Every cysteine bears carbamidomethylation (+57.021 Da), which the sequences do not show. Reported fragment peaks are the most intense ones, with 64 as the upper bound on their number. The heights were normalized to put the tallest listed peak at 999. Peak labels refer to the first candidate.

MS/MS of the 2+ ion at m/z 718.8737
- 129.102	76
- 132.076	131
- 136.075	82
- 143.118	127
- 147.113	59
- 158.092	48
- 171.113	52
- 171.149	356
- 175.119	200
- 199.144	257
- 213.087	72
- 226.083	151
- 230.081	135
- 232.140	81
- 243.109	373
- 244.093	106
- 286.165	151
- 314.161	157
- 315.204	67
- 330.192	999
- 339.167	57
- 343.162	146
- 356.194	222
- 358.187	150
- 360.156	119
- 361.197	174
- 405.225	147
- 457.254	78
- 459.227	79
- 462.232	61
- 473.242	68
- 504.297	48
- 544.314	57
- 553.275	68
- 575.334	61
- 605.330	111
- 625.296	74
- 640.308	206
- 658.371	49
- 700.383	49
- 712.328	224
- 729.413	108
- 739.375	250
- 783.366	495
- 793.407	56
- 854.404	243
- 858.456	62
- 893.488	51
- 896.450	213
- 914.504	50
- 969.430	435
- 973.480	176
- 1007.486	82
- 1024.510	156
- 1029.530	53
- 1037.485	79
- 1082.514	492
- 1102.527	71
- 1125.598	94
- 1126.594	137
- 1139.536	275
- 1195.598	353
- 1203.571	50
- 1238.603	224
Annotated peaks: y1 at 175.119 | y2 at 232.140 | y4 at 462.232 | y5 at 625.296 | y6 at 712.328 | y7 at 783.366 | y8 at 896.450 | y9 at 1024.510 | y10 at 1139.536 | y11 at 1238.603 | b2 at 199.144 | y1-NH3 at 158.092 | y9-NH3 at 1007.486 | a2 at 171.149 | internal VDQ at 343.162 | immonium Y at 136.075
Match: VVVDQIASYTEGR
Posterior probability: 99%
Mods: none | Elemental formula: C62H101N17O22 | Calculated mass: 1435.7307 Da | Mass error: +1.5 ppm | Source protein: Deoxyguanosinetriphosphate triphosphohydrolase-like protein (dgt, P9WNY7) | Residues: 402-414 | Observed mass: 1435.733 Da
Another precursor seems to contribute: NQLLDDVSGGYTR (2+), giving b2 at 243.109 | b3 at 356.194 | y5 at 553.275 | y6 at 640.308 | y7 at 739.375 | y8 at 854.404 | y9 at 969.430 | y10 at 1082.514 | y11 at 1195.598

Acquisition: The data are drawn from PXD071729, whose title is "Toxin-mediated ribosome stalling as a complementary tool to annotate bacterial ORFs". Sample: Mycobacterium tuberculosis H37Rv. Enzymatic digestion was performed using trypsin. These spectra were measured on Orbitrap Eclipse.